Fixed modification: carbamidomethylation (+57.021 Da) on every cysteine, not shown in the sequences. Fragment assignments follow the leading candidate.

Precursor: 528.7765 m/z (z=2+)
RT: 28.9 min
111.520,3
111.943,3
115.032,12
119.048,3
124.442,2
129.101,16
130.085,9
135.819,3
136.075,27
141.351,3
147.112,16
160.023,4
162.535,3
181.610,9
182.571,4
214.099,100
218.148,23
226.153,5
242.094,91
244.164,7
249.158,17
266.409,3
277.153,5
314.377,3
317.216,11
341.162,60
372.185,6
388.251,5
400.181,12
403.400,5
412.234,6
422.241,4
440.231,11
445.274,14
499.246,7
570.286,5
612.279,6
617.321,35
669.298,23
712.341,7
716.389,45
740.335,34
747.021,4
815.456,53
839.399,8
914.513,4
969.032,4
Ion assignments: b6 at 740.335 | y2 at 218.148 | y1 at 147.112 | y1-H2O at 129.101 | y4 at 445.274 | y3 at 317.216 | y1-NH3 at 130.085 | b7 at 839.399 | a6 at 712.341 | b5 at 612.279
Candidates: {"(fo)-LVHSM(ox)QVAK": "55%", "LVHS(fo)M(ox)QVAK": "25%"}

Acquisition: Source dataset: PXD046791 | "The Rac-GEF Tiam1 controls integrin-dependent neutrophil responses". Source species: Mus musculus. The proteins underwent trypsin digestion. Spectra were recorded on Orbitrap Fusion Lumos using HCD fragmentation.